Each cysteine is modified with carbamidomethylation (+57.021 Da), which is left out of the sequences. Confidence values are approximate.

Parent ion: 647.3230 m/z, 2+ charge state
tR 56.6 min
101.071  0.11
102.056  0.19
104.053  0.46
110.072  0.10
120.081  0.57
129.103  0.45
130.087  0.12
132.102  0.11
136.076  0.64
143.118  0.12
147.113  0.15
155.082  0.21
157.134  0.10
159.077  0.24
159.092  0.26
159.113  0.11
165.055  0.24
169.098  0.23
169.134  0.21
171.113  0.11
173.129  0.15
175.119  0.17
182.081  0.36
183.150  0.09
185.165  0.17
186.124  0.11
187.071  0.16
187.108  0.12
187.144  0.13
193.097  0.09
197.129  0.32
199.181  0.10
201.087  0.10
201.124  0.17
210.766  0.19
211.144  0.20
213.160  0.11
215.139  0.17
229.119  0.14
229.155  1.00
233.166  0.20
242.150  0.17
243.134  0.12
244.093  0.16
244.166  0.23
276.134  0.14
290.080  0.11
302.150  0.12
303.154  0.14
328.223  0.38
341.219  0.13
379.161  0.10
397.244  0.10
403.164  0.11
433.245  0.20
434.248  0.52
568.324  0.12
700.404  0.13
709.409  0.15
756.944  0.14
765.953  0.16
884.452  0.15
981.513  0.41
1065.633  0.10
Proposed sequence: KGPWVLEGNMY
Match probability: 0.80
Close rivals: anything else (0.20)
Ions assigned:
immonium E 102.056
immonium M 104.053
immonium Y 136.076
immonium W 159.092
b2-NH3+ 169.098
y1+ 182.081
b2+ 186.124
b5+ 568.324
b9+ 981.513

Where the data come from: The sample was sourced from Actinia fragacea. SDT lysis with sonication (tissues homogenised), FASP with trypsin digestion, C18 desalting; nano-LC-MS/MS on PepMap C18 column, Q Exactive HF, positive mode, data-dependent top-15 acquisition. Enzymatic digestion was performed using trypsin. Mass spectrometer: Q Exactive HF. Fragmentation method: HCD.